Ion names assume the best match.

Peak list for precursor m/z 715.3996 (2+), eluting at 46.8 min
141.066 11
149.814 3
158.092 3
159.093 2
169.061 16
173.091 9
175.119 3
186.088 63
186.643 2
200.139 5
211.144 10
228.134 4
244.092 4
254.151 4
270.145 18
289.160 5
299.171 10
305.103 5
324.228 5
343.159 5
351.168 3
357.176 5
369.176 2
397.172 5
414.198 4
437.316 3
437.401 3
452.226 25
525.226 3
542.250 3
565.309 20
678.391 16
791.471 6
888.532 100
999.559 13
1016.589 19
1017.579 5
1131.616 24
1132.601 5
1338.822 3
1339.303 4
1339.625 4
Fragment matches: {"175.119": "y1+", "289.160": "y2+", "452.226": "y3+", "565.309": "y4+", "678.391": "y5+", "791.471": "y6+", "888.532": "y7+", "1016.589": "y8+", "1131.616": "y9+", "186.088": "b2+", "299.171": "b3+", "414.198": "b4+", "542.250": "b5+", "999.559": "y8-NH3+", "169.061": "b2-NH3+", "397.172": "b4-NH3+", "525.226": "b5-NH3+", "158.092": "a2+", "200.139": "internal NL-CO", "211.144": "internal PL", "228.134": "internal NL", "244.092": "internal DQ", "324.228": "internal PLL", "343.159": "internal NLD", "357.176": "internal LDQ"}
Peptide matches:
- ANLDQPLLIYNR 99%
Mods: none; Chemical formula: C64H104N18O19; Calculated mass: 1428.7725 Da; Matched intensity: 81%; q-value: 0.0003; Protein match: Uncharacterized protein (SMACR_00871, A0A8S9A7H8); Residues: 25-36; Organism: Sordaria macrospora; Neutral mass: 1428.785 Da

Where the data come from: The sample is from Sordaria macrospora. Sample details: genotype: wild type; medium: SWG medium. The proteins underwent trypsin digestion. Measured on Q Exactive HF (HCD).